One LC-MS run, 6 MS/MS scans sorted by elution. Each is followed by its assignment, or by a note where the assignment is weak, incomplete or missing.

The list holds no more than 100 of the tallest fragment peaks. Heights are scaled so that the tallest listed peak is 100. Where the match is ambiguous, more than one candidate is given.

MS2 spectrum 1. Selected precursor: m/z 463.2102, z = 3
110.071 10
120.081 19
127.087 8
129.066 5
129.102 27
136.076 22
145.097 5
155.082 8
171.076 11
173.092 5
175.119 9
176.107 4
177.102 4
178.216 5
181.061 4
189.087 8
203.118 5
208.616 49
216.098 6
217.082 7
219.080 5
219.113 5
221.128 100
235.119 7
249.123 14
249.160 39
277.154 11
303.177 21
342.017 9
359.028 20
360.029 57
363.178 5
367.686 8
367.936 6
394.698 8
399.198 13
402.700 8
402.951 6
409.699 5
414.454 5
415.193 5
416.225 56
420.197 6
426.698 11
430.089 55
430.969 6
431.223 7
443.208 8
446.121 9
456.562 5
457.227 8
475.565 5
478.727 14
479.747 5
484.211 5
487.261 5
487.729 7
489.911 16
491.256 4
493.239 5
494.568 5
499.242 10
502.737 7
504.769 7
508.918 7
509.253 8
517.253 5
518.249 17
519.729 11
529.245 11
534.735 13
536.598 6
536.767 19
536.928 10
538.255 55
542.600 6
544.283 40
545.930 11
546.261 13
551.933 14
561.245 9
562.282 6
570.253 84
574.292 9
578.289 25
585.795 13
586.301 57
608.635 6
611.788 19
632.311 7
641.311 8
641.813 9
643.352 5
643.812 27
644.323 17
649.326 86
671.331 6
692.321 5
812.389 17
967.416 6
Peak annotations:
y7 2+ 426.698
y8 967.416
y8 2+ 484.211
y9 2+ 534.735
y10 2+ 570.253
b2 249.123
y7-CH4SO 2+ 394.698
y9-CH4SO 2+ 502.737
y10-CH4SO 2+ 538.255
y10-H2O 2+ 561.245
a2 221.128
imm. F 120.081
Best match: TFATDDRKEGM(+15.99)T (confidence 80%)
Precursor neutral mass: 1386.609 Da

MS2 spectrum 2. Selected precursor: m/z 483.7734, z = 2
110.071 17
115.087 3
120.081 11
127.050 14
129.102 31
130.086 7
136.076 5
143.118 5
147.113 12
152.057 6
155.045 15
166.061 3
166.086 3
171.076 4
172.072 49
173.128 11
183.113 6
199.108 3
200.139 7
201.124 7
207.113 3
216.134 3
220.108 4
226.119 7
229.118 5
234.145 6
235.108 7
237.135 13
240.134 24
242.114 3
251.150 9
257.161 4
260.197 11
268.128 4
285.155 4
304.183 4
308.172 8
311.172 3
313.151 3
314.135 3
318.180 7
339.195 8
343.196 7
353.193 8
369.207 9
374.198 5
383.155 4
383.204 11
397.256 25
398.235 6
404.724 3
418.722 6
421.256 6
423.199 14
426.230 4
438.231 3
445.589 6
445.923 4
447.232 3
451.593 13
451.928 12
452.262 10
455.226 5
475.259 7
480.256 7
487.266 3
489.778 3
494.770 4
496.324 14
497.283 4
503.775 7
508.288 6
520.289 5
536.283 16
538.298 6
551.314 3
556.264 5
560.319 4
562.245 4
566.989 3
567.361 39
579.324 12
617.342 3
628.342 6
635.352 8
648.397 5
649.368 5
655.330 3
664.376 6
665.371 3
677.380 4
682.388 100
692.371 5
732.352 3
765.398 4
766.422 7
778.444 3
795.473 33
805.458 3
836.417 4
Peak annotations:
y1 147.113
y2 260.197
y3 397.256
y4 496.324
y5 567.361
y6 682.388
y7 795.473
b2 172.072
b3 285.155
y1-H2O 129.102
y1-NH3 130.086
y6-H2O 664.376
y7-NH3 778.444
b2-NH3 155.045
b3-NH3 268.128
b4-NH3 383.155
a3 257.161
p-NH3 2+ 475.259
internal-ID-CO 201.124
internal-ID 229.118
internal-VH 237.135
internal-HL 251.150
internal-AVH 308.172
internal-AVHL 421.256
internal-DAVH 423.199
imm. H 110.071
Best match: GNIDAVHLK (confidence 99%)
Calculated monoisotopic mass: 965.5294 Da
Share of listed intensity explained: 51%
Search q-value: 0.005
Precursor neutral mass: 965.532 Da

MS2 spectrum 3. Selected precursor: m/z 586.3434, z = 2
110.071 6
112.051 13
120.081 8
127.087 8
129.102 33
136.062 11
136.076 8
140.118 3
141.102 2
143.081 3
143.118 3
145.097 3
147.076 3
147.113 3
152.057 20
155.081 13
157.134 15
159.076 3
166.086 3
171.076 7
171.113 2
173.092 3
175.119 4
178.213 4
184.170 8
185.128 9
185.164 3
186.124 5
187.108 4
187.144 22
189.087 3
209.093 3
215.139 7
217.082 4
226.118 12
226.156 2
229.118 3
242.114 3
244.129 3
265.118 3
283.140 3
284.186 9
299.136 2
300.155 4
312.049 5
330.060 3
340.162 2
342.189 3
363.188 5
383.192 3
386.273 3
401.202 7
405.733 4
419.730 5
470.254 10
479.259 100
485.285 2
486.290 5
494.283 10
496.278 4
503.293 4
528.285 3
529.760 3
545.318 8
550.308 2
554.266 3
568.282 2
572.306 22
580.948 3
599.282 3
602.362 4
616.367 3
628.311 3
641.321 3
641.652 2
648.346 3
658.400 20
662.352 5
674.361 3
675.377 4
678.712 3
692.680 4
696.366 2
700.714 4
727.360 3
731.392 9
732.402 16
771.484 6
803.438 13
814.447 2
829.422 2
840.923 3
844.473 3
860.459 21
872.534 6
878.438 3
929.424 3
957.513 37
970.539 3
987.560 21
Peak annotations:
y1 175.119
y4 545.318
y5 658.400
y6 771.484
y7 872.534
y8 987.560
y8 2+ 494.283
b2 185.128
b3 300.155
b4 401.202
y4-NH3 528.285
y8-NH3 970.539
b4-H2O 383.192
b5-H2O 496.278
a2 157.134
Best match: AIDTIINQKR (confidence 98%)
Calculated monoisotopic mass: 1170.6721 Da
Share of listed intensity explained: 17%
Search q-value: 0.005
Precursor neutral mass: 1170.672 Da

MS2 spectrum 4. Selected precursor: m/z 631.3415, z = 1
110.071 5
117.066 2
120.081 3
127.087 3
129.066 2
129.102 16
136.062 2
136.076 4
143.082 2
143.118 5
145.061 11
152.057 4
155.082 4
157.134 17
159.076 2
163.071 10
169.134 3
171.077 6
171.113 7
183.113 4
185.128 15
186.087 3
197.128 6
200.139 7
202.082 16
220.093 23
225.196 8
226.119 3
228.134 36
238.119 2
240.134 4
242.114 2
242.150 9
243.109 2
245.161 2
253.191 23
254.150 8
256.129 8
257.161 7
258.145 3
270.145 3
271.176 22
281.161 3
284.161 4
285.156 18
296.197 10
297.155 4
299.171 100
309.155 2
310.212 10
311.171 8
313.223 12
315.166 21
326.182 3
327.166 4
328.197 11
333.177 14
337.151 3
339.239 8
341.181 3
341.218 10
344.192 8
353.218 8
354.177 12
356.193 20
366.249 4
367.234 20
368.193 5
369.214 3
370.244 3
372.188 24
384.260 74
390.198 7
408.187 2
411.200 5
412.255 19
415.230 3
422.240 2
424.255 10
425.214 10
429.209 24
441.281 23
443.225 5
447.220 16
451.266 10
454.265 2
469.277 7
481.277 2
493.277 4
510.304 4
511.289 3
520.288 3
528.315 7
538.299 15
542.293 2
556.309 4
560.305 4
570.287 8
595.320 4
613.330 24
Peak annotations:
y2 163.071
y3 220.093
y4 333.177
y5 390.198
y6 447.220
y7 560.305
b2 185.128
b3 242.150
b4 299.171
b5 412.255
b6 469.277
b7 556.309
y2-H2O 145.061
y3-H2O 202.082
y4-H2O 315.166
y5-H2O 372.188
y6-H2O 429.209
y7-H2O 542.293
b4-H2O 281.161
b6-H2O 451.266
b7-H2O 538.299
a2 157.134
a4 271.176
a5 384.260
a6 441.281
a7 528.315
p-H2O 613.330
internal-LGG 228.134
internal-LGS-H2O 240.134
internal-LGS 258.145
internal-GGLG 285.156
internal-LGGL 341.218
Best match: ALGGLGSG (confidence 95%)
Calculated monoisotopic mass: 630.3337 Da
Share of listed intensity explained: 60%
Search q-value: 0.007
Precursor neutral mass: 630.334 Da

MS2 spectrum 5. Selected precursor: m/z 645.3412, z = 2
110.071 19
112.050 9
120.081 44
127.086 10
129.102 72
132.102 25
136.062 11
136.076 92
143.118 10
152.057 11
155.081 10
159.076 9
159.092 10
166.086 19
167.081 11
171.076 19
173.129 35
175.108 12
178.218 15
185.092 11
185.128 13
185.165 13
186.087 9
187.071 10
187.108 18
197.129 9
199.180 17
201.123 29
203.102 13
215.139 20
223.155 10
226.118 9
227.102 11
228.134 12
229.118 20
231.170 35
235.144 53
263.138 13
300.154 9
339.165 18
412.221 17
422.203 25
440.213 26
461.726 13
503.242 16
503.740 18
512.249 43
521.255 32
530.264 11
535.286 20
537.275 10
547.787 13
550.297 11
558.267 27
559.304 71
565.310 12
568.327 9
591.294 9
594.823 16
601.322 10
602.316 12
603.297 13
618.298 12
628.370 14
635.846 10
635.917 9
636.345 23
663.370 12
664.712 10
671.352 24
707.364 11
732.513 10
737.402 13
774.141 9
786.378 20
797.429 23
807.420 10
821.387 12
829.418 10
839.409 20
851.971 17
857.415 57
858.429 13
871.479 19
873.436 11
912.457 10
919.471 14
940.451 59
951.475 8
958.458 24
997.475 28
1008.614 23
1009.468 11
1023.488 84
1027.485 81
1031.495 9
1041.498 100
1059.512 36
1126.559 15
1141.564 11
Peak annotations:
y1 132.102
y2 231.170
b2 203.102
b5 558.267
b6 671.352
b7 786.378
b8 857.415
b9 958.458
b10 1059.512
b10 2+ 530.264
y6-H2O 601.322
y10-H2O 2+ 535.286
b2-H2O 185.092
b8-H2O 839.409
b9-H2O 940.451
b10-H2O 1041.498
b10-H2O 2+ 521.255
a2 175.108
a8 829.418
internal-LDA 300.154
imm. H 110.071
imm. F 120.081
Best match: TTFAHLDATTVL (confidence 99%)
Calculated monoisotopic mass: 1288.6663 Da
Share of listed intensity explained: 29%
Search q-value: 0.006
Precursor neutral mass: 1288.668 Da
Probably mixed in: YVDDTQFVRF/2 at m/z 645.31, with y1 166.086, b2 263.138, y4 568.327, y6 797.429, y7 912.457, y8 1027.485, y9 1126.559

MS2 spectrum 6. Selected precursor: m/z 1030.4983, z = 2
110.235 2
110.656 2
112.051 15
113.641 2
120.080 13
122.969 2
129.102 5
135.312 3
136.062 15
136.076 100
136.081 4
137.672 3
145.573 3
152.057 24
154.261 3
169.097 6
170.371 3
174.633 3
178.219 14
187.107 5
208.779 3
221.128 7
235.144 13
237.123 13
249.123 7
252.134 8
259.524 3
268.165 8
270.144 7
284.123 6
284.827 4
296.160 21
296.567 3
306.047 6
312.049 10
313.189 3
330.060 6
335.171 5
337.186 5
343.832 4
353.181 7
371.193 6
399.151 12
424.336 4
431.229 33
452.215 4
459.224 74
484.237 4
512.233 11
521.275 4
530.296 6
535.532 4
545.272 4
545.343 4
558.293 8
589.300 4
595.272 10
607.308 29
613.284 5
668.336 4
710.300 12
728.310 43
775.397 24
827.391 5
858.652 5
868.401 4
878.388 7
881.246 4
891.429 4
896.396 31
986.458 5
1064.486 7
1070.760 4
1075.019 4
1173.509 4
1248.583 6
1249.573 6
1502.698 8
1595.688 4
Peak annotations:
y2 237.123
y6 607.308
y8 775.397
y15 1502.698
b3 296.160
b4 459.224
b5 558.293
y6-H2O 589.300
a3 268.165
a4 431.229
a5 530.296
internal-PAT-H2O 252.134
internal-PAT 270.144
internal-PAD 284.123
internal-PAPA 337.186
internal-PATT 371.193
internal-PADD 399.151
internal-PADDL 512.233
internal-PADDLT 613.284
imm. F 120.080
imm. Y 136.076
Best match: (-17.03)-QAIYVPADDLTDPAPATTFA (confidence 90%)
Calculated monoisotopic mass: 2058.9786 Da
Share of listed intensity explained: 51%
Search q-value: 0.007
Precursor neutral mass: 2058.982 Da

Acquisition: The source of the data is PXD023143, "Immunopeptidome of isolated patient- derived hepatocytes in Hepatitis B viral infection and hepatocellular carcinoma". Taxon: Homo sapiens. Experimental condition: extract: HLA-I bound peptides (immunoprecipitation). Digestion enzyme: none used. How were the spectra acquired? On Orbitrap Fusion Lumos, using HCD.